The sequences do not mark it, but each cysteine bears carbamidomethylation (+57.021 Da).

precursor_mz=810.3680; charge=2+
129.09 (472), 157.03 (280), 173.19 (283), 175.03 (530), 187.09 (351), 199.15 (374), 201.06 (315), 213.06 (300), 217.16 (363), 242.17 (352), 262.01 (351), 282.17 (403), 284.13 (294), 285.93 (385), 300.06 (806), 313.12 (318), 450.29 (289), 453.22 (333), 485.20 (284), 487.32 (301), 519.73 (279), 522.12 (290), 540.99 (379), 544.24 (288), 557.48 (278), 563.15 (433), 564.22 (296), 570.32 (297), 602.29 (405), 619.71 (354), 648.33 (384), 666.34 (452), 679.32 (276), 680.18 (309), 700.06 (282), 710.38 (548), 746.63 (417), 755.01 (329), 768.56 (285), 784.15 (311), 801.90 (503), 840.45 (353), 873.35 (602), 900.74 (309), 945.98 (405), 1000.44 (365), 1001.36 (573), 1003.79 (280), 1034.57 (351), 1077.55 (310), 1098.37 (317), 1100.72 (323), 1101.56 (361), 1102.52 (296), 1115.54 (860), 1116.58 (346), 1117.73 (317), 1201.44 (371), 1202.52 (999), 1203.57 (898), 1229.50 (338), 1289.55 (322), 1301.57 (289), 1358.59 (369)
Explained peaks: 1115.54 is y8, 873.35 is y6, 1001.36 is y7, 710.38 is y5, 175.03 is y1, 563.15 is y4, 1358.59 is y11, 262.01 is b2, 1116.58 is y8 iso1, 1301.57 is y10, 450.29 is y3, 157.03 is y1-H2O
Shortlist:
1) FNGSVNQYFLCDR - 99%
Modifications: only the fixed ones
Theoretical neutral mass: 1618.7198 Da
Matched intensity: 22%
Precursor neutral mass: 1618.721 Da
Order taken from the database: F1-N2, S4-V5, C11-D12

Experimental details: Protein cleavage by trypsin. Instrument: Orbitrap Fusion, HCD. MS2 resolution: low (0.5 m/z tolerance).